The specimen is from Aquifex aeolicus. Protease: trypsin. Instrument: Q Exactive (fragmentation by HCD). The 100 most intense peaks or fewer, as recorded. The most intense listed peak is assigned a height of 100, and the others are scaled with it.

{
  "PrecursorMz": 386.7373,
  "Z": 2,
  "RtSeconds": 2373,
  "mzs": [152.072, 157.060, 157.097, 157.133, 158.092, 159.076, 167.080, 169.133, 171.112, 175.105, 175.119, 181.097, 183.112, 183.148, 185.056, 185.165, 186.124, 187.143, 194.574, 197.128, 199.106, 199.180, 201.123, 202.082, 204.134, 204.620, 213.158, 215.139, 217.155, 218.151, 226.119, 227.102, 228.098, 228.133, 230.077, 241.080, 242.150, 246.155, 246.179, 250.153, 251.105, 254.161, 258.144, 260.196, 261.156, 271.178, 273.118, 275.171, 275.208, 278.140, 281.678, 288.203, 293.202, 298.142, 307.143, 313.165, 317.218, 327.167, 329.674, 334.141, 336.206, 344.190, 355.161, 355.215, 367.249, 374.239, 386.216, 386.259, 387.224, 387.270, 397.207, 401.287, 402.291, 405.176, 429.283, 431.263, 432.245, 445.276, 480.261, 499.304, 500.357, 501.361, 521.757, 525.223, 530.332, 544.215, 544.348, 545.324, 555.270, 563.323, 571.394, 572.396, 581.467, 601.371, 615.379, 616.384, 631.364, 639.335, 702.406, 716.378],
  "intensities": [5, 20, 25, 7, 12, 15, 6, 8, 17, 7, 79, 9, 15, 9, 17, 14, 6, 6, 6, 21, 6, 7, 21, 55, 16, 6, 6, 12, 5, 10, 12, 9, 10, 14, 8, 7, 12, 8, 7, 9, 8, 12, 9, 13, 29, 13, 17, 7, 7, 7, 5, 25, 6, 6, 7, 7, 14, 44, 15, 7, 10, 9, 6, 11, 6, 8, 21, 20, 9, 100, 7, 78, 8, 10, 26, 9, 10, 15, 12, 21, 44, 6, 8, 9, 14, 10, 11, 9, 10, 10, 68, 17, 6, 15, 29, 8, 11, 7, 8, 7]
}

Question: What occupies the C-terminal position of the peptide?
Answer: Arginine, symbol R.

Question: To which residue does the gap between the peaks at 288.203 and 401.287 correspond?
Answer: The spacing comes out at 113.084. That corresponds to leucine or isoleucine (L/I), residue mass 113.084.

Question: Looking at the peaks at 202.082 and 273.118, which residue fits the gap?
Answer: A difference of 71.036 is observed; it matches alanine (A), residue mass 71.037.

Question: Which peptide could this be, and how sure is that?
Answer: SNAVILR [confident]

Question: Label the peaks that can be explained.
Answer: 175.12 is y1 +R, 288.20 is y2 +L, 401.29 is y3 +I, 500.36 is y4 +V, 571.39 is y5 +A, 202.08 is b2 +SN, 273.12 is b3 +A, 158.09 is y1-NH3, 271.18 is y2-NH3, 185.06 is b2-NH3, 355.16 is b4-NH3, 402.29 is y3 iso1, 501.36 is y4 iso1, 572.40 is y5 iso1

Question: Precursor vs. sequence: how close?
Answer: The theoretical value, m/z 386.7374, yields a relative error of -0.3 ppm.

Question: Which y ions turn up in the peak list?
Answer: y1, y2, y3, y4 and y5.

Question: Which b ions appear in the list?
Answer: b2 and b3.